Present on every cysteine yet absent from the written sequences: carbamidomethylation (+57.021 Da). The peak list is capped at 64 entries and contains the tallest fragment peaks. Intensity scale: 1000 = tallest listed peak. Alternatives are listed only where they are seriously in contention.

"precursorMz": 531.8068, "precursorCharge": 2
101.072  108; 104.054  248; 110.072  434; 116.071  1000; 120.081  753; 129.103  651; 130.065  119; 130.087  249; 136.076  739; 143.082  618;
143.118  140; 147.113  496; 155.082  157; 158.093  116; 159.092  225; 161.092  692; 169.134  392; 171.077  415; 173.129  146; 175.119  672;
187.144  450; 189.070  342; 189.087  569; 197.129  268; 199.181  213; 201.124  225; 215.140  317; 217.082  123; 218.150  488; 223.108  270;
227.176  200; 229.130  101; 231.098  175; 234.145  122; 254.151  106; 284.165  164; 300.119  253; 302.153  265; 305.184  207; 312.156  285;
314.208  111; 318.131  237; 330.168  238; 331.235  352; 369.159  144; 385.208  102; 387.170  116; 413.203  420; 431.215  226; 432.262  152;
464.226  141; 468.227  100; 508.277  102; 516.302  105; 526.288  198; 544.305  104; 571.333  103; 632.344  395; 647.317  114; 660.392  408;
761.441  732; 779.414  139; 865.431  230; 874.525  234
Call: no peptide assigned

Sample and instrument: The sample comes from Neurospora crassa. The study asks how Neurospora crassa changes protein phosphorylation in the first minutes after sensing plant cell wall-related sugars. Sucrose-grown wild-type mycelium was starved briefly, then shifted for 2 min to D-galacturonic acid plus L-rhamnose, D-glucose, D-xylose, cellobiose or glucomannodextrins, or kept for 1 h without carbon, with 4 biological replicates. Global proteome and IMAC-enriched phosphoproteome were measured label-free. Sample conditions: strain: FGSC 2489; genotype: wild type; medium: Vogel's salts, pre-grown on 2% sucrose; treatment: cellobiose; dose: 0.5%; time: 2 minute. Protease used: trypsin. Recorded on Q Exactive.